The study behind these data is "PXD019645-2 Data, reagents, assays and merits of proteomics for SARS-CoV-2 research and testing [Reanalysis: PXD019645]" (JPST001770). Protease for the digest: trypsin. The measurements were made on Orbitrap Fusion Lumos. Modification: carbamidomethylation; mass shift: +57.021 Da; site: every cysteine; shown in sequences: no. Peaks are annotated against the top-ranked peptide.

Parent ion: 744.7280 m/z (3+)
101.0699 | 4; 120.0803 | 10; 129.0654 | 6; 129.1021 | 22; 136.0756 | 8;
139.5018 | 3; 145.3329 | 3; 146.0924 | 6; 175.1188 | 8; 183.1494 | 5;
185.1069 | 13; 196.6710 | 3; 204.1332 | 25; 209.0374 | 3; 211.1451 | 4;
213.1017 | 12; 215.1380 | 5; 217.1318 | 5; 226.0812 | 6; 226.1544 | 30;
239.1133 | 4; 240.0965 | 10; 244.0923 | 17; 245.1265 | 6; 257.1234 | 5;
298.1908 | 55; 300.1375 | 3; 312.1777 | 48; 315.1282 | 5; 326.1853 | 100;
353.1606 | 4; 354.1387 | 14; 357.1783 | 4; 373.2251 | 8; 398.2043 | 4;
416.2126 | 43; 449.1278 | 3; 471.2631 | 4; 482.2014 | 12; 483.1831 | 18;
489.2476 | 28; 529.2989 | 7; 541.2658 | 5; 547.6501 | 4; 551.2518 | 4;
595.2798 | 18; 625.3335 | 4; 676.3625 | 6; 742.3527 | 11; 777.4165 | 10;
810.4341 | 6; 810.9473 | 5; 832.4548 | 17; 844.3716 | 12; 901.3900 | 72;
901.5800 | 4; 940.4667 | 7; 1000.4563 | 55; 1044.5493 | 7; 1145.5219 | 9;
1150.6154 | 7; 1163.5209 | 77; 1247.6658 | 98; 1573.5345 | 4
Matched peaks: 204.13 (y2 +GK), 416.21 (y4 +PD), 529.30 (y5 +L), 676.36 (y6 +F), 777.42 (y7 +T), 940.47 (y8 +Y), 1150.62 (y10 +PL), 1247.67 (y11 +P), 810.43 (y14++ +FPK), 257.12 (b2 +QQ), 129.10 (y1-H2O), 398.20 (y4-H2O), 239.11 (b2-H2O), 240.10 (b2-NH3), 353.16 (b3-H2O), 354.14 (b3-NH3), 482.20 (b4-H2O), 483.18 (b4-NH3), 595.28 (b5-H2O), 742.35 (b6-H2O), 101.07 (a1), 357.18 (internal NEI), 373.23 (internal FPK), 120.08 (imm(F)), 136.08 (imm(Y))
Top candidate: QQNEIFPKPPLYTFLPDGK (high, 99%)
Mods: none
Chemical formula: C106H158N24O29
Calculated monoisotopic mass: 2231.1627 Da
Error: -0.2 ppm
Explained intensity: 35%
Bond coverage: 10 of 18
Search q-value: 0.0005
Observed mass: 2231.162 Da
Residues the ladder does not order: N3-I5, F6-K8, P10-L11, P16-D17, G18-K19